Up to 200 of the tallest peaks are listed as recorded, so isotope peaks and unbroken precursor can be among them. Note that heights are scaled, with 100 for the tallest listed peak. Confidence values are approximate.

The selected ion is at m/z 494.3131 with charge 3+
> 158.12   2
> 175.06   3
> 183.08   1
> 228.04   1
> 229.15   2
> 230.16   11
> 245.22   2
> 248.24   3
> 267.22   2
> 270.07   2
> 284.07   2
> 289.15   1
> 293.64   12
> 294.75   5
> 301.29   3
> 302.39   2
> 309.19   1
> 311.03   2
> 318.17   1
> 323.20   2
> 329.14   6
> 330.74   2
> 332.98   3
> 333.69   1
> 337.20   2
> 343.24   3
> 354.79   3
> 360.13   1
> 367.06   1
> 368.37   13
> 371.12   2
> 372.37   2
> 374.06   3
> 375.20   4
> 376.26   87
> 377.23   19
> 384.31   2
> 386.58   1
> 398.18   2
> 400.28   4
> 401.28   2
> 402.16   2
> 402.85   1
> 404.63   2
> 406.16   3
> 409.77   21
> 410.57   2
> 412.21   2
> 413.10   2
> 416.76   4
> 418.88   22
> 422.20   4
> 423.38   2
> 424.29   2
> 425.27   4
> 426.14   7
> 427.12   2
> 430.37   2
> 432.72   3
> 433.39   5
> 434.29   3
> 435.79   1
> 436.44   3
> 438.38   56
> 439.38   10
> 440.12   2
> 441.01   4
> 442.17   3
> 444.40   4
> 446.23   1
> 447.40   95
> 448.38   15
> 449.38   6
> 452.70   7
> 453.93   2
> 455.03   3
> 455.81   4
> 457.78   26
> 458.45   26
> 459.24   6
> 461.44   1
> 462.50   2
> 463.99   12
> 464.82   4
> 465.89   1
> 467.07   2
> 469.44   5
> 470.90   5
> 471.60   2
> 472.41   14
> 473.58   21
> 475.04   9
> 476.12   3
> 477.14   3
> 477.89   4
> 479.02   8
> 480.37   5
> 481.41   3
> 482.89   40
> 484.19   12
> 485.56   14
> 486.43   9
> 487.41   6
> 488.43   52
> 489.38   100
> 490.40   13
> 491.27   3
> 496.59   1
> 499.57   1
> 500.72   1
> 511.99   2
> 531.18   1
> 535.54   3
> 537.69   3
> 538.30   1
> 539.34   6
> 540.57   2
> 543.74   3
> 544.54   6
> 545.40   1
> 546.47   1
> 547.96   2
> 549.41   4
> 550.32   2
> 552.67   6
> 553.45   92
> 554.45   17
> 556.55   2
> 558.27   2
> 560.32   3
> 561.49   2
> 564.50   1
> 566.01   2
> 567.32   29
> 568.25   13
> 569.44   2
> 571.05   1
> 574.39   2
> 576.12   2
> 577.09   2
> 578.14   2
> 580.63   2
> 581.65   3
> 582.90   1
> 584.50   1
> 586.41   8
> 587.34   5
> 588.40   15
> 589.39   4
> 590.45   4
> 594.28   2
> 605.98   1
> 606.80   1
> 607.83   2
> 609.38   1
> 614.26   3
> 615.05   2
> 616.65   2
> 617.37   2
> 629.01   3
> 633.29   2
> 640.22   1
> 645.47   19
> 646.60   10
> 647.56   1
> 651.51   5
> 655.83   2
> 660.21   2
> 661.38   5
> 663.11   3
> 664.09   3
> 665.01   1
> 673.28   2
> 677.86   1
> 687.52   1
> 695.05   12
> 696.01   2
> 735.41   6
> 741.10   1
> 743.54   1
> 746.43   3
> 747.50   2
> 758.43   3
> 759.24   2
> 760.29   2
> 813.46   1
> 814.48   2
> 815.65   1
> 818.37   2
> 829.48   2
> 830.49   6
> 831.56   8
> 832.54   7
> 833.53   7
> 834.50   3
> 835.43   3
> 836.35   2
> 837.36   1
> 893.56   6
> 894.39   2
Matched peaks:
m/z 376.26: y1 +K(tmt)
m/z 489.38: y2 +L
m/z 588.40: y3 +V
m/z 645.47: y4 +G
m/z 746.43: y5 +T
m/z 457.78: y7(2+) +PA
m/z 567.32: b3 +(tmt)-HSL
m/z 735.41: b5 +PA
m/z 368.37: b5(2+)
m/z 418.88: b6(2+) +T
m/z 893.56: b7 +G
m/z 447.40: b7(2+)
m/z 553.45: b9(2+) +VL
m/z 472.41: y2-NH3
m/z 438.38: b7-H2O(2+)
m/z 539.34: a3
m/z 409.77: y6(2+) or b6-H2O(2+)
m/z 488.43: prec-H2O(3+)
m/z 377.23: y1 M+1
m/z 490.40: y2 M+1
m/z 568.25: b3 M+1
m/z 589.39: y3 M+1
m/z 646.60: y4 M+1
m/z 894.39: b7 M+1
Top candidate: (tmt)-HSLPATGVLK(tmt)
Confidence: 0.99
Calculated monoisotopic mass: 1479.9179 Da | Matched intensity: 52% | Protein match: FYVE, RhoGEF and PH domain-containing protein 6 (FGD6, Q6ZV73) | Position in protein: 502-511 | Species: Homo sapiens | Precursor neutral mass: 1479.917 Da

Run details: Species of origin: Homo sapiens. Reduction with DTT, chloroacetamide alkylation, trypsin digestion, C18 desalting, TMT10plex labeling, pooled, high-pH reversed-phase fractionation into 8 fractions; nano-LC C18 50 cm, Orbitrap Fusion, multinotch SPS-MS3 quantitation. Digestion protease: trypsin. Instrument: Orbitrap Fusion (fragmentation by CID). Expect fragment mass errors of up to 0.5 m/z.